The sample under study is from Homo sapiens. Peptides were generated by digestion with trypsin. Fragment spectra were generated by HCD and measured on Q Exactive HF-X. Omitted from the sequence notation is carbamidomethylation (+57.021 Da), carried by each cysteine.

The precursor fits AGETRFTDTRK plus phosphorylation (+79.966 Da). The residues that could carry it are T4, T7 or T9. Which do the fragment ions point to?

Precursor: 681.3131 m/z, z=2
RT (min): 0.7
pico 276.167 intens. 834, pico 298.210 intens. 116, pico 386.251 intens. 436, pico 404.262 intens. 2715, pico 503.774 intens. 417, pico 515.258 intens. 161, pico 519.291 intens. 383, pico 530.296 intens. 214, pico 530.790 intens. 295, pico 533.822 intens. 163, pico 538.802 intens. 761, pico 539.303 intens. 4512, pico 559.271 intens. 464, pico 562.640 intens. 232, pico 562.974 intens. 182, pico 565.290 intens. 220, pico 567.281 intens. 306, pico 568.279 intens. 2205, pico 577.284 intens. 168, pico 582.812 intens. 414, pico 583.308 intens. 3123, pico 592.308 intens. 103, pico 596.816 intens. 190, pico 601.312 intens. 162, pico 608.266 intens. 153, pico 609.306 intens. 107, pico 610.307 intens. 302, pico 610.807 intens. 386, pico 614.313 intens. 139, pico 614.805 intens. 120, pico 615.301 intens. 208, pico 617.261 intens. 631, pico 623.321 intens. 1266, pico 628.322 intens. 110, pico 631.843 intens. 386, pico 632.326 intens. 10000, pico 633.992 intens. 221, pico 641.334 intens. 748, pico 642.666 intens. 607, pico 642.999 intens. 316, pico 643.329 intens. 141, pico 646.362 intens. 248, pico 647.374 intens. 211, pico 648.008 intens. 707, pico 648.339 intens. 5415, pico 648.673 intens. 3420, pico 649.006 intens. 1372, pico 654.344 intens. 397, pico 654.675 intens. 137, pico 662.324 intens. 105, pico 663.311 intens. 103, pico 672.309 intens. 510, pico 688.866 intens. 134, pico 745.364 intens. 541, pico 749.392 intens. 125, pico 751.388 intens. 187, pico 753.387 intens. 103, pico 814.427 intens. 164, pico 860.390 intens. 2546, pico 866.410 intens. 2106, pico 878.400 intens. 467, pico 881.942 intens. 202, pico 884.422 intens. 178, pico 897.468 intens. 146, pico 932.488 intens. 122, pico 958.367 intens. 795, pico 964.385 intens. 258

A modification at T7 accounts for y3 at 404.262, y4 at 519.291 and b8 at 958.367, whereas one at T9 does not. It is T7, and not T4, that fits b5 at 515.258 and b6 at 662.324. It is on T7, making the peptide AGETRFT[+79.9663]DTRK.

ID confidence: very strong
Annotated peaks:
prec-H3PO4(2+) 632.326
y3 404.262
b8-H3PO4 860.390
b8 958.367
b7-H3PO4 745.364
prec-H2O(2+) 672.309
b10-H3PO4(2+) 559.271
y3-H2O 386.251
y8-H3PO4(2+) 503.774
y4 519.291
b5 515.258
b10(2+) 608.266
y6-H3PO4 749.392
b6 662.324